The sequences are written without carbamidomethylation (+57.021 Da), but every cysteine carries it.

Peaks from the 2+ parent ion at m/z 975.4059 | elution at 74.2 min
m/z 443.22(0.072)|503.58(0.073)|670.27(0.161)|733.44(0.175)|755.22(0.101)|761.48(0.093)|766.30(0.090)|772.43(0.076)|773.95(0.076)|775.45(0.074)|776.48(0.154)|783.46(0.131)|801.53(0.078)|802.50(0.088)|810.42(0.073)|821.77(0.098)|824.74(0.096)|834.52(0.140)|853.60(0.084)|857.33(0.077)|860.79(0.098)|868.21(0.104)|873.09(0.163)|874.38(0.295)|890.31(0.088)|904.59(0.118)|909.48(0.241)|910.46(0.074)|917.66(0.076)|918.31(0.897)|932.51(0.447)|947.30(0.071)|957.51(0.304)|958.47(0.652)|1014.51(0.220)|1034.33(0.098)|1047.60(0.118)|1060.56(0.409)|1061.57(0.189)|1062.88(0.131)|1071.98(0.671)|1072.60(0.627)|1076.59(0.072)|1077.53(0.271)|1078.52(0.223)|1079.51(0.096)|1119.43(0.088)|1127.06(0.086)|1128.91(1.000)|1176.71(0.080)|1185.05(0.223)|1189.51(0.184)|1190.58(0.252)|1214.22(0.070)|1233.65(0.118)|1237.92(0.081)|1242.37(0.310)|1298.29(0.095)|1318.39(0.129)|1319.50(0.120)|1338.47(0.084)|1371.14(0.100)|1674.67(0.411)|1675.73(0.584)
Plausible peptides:
1. TDGKDEDLWEEQEVCP (prob. 90%)
Modifications: only the fixed ones; Formula: C81H120N20O34S; Calculated mass: 1948.7997 Da; Share of listed intensity explained: 14%; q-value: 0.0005; Measured neutral mass: 1948.797 Da; Order not fixed by the main ion series: T1-L8, E10-V14, C15-P16
Explained peaks: 761.48: y6 or b7, 857.33: b8-NH3, 874.38: b8, 890.31: y7, 1060.56: b9, 1061.57: b9 isotope, 1076.59: y8, 1189.51: y9 or b10, 1674.67: b14

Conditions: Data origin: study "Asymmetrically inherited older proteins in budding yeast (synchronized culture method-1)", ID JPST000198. The sample was taken from Saccharomyces cerevisiae. Digested with trypsin. Note that the instrument was LTQ Orbitrap. Fragment masses are of low resolution, good to about 0.5 m/z.